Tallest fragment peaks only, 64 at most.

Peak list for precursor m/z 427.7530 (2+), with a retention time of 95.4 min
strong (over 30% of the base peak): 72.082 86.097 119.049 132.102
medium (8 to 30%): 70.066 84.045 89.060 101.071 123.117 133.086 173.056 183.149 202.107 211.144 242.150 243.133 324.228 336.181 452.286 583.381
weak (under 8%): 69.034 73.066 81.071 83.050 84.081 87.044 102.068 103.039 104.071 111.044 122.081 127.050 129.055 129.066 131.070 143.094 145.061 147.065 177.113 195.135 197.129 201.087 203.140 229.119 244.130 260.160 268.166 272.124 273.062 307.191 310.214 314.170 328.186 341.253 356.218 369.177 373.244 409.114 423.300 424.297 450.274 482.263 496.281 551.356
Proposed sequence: GDVPILQL (98%)
Mods: none; Molecular formula: C39H67N9O12; Precursor mass error: +0.6 ppm; Cleavages seen: 6 of 7; Precursor neutral mass: 853.491 Da
Marked peaks:
70.07  immonium P
72.08  immonium V
84.05  immonium Q-17
86.10  immonium L/I
101.07  immonium Q
132.10  y1
145.06  a2
173.06  b2
183.15  PI-28 internal
197.13  VP internal
211.14  PI internal
242.15  y2-18
243.13  y2-17
244.13  a3
260.16  y2
272.12  b3
310.21  VPI internal
324.23  PIL internal
356.22  y3-17
369.18  b4
373.24  y3
423.30  VPIL internal
452.29  PILQ internal
482.26  b5
583.38  y5

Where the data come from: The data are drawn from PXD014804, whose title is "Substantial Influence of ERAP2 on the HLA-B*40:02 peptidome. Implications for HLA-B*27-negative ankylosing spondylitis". The analysed material came from Homo sapiens. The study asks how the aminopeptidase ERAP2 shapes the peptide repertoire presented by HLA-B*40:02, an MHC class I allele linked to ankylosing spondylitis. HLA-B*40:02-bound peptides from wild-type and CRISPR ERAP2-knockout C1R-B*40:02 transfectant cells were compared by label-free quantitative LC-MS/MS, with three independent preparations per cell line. Recorded for this sample: strain: HMy2.C1R transfected with HLA-B*40:02; material: B lymphoblastoid cells; extract: HLA class I-bound peptides (W6/32 immunoaffinity, acid elution). No protease was used to prepare these peptides. These are HCD spectra acquired on Q Exactive.